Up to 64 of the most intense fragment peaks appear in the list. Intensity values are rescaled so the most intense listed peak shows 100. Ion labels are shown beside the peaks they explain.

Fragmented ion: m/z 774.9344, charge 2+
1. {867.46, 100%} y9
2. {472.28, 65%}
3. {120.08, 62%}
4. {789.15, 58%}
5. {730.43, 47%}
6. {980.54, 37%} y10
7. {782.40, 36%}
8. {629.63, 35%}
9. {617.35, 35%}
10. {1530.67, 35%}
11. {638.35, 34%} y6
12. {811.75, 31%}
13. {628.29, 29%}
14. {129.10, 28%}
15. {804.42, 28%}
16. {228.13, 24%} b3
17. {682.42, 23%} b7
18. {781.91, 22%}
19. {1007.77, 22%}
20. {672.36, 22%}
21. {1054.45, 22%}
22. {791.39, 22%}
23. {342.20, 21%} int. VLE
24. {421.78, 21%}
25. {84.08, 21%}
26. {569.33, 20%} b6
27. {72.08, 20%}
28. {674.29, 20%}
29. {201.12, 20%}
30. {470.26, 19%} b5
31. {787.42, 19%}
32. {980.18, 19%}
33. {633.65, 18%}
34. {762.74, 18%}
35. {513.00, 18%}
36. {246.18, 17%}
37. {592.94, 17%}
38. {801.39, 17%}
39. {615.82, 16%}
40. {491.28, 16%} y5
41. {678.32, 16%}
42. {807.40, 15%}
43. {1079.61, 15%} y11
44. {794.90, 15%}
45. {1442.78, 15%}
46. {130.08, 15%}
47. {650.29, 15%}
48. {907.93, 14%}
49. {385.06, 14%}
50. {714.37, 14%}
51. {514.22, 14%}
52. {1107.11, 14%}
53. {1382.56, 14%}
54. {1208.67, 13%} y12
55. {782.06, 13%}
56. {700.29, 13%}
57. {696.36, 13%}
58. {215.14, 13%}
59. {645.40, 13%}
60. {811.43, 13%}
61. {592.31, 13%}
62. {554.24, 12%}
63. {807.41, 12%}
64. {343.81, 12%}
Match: GAVLEVLGTAFSSGIK
ID confidence: 90%
Modifications: none | Molecular formula: C70H117N17O22 | Calculated mass: 1547.8559 Da | Mass error: -1.1 ppm | Matched intensity: 22% | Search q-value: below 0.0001 | From protein: Large ribosomal subunit protein uL11 (rpl11, A0A1N5SI78) | Position in protein: 121-136

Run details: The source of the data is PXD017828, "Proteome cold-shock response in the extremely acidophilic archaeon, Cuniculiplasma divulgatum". Source species: Cuniculiplasma divulgatum. Sample details: strain: S5 (JCM 30642T); material: cells; medium: modified DSMZ medium 88. The digestion used trypsin.